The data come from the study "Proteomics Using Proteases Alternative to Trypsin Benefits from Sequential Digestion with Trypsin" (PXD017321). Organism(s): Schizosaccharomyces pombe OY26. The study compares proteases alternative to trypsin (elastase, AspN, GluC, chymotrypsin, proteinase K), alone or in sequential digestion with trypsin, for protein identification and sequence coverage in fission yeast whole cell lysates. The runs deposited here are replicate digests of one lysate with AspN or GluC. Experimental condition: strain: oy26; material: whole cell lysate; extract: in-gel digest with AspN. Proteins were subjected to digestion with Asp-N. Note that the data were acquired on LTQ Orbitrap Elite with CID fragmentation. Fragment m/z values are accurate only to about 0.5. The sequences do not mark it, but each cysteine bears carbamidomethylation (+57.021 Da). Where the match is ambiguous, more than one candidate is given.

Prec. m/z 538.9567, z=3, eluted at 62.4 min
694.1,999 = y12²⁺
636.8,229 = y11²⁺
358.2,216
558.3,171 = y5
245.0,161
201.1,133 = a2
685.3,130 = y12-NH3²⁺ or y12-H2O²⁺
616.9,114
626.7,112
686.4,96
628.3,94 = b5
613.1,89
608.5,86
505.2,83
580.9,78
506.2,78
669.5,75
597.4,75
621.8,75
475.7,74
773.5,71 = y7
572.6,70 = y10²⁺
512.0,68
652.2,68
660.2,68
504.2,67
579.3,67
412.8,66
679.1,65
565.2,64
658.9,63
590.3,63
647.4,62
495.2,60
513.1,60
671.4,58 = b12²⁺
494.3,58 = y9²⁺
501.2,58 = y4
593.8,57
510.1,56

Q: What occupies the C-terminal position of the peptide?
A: That is arginine (R).

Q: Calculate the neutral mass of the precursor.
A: Using (m/z − 1.00728) × 3, the mass is 1613.848 Da.

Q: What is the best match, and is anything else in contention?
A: DINERITSQGNLVR [99%]

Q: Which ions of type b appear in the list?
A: b5 and b12.